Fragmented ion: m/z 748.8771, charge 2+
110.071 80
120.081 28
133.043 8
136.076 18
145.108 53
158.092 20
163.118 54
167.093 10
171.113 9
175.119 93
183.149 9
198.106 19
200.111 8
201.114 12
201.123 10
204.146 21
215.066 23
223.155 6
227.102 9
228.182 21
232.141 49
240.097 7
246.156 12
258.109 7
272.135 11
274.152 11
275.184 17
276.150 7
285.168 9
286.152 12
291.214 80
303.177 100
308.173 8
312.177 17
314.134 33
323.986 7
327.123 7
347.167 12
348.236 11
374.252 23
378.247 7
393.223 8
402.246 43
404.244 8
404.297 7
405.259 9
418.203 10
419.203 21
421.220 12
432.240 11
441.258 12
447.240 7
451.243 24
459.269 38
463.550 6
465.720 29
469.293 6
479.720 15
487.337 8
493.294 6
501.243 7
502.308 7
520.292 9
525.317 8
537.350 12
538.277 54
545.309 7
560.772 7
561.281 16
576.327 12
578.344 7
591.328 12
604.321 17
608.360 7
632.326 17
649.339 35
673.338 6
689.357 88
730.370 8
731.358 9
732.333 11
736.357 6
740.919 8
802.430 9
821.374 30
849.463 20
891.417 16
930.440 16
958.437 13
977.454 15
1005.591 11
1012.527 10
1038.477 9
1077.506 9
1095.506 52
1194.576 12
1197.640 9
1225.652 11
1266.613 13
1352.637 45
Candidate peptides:
  (itraq4)-SAVGFSN(deam)GSLEQR (confidence 98%)
Elemental formula: C60[13C]3H101N18[15N]O23; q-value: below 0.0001; Protein: G-protein coupled receptor family C group 5 member B (Gprc5b, Q923Z0); Position in protein: 347-359; Taxon: Mus musculus; Stretches of unproven order: S6-N7, G8-S9, L10-E11
Ion assignments:
  175.119 y1+
  545.309 y4+
  689.357 y6+
  891.417 y8+
  1038.477 y9+
  1095.506 y10+
  232.141 b1+
  303.177 b2+
  402.246 b3+
  459.269 b4+
  1194.576 b11+
  158.092 y1-NH3+
  286.152 y2-NH3+
  285.168 b2-H2O+
  441.258 b4-H2O+
  204.146 a1+
  275.184 a2+
  374.252 a3+
  120.081 F immonium
  145.108 whole tag

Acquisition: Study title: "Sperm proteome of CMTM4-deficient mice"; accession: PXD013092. Biological source: Mus musculus. The digest was prepared with trypsin. The peptides were measured on Q Exactive.